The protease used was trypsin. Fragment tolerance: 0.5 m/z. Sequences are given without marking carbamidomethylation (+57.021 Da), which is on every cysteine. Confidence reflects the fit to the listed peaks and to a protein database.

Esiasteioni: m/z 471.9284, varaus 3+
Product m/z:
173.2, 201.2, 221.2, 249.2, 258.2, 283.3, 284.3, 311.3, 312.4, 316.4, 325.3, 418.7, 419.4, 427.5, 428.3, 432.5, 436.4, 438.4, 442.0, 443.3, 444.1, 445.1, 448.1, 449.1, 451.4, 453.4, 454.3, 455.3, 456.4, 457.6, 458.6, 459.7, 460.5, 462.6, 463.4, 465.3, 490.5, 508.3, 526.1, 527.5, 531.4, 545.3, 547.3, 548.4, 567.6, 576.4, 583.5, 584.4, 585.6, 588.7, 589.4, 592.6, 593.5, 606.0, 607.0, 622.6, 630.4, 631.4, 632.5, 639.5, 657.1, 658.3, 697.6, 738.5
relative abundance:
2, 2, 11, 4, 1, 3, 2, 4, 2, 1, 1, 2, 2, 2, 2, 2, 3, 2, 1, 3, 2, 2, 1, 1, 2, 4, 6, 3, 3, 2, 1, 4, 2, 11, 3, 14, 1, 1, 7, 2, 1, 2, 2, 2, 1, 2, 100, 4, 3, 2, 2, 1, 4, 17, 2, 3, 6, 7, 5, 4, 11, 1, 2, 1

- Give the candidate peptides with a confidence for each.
  #1 TFDAQIVILEHK 99%

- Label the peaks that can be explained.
  221.2 a2, 249.2 b2, 583.5 y10 2+, 639.5 y5, 657.1 y11 2+

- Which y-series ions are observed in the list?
  y5, y10 and y11.

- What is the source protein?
  Eukaryotic peptide chain release factor GTP-binding subunit ERF3B (CGI_10011160, K1RCY7), residues 450 to 461 (other genes whose proteins hold it: 3).

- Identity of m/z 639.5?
  The m/z 639.5 peak is y5, meaning the last 5 residues (ILEHK), charge 1+.